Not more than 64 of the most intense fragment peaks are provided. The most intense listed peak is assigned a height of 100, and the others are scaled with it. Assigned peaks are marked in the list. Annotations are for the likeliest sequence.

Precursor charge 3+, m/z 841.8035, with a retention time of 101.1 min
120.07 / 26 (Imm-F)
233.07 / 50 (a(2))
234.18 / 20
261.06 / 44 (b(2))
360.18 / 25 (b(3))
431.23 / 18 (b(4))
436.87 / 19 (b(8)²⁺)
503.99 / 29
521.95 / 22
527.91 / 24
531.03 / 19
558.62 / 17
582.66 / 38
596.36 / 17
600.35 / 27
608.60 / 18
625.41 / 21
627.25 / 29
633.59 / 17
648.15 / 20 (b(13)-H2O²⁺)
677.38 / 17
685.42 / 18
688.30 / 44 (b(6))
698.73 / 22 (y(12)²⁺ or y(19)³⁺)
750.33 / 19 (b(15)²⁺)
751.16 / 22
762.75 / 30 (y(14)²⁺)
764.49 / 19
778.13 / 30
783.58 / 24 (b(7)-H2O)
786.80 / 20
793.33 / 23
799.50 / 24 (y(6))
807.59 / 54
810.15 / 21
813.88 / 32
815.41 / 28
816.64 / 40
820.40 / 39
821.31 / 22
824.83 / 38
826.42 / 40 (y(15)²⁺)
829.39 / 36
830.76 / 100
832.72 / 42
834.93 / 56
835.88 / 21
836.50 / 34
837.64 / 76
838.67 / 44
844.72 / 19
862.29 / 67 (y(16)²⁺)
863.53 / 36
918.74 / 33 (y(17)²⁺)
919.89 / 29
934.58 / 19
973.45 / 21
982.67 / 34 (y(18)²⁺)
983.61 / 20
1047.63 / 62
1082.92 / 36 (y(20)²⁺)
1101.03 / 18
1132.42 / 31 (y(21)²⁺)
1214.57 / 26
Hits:
#1 FIVAEQLAQAGIAADILLEPERR: highly likely, 90%
Modifications: none
Monoisotopic mass: 2522.3857 Da
Explained intensity: 30%
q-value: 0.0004
Source protein: mannose-1-phosphate guanylyltransferase (algA, A0A2N9AIF7)
Location: 71-93
Observed mass: 2522.389 Da
Residues the ladder does not order: F1-I2, A10-D15, L18-R23

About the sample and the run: Sample species: Methylorubrum extorquens PA1. Sample details: strain: PA1; material: bacterial cells; setting: in planta (Arabidopsis thaliana phyllosphere). The proteins underwent trypsin digestion. The instrument in this experiment was Orbitrap Fusion; ions were fragmented by HCD. Fragment m/z values are accurate only to about 0.5.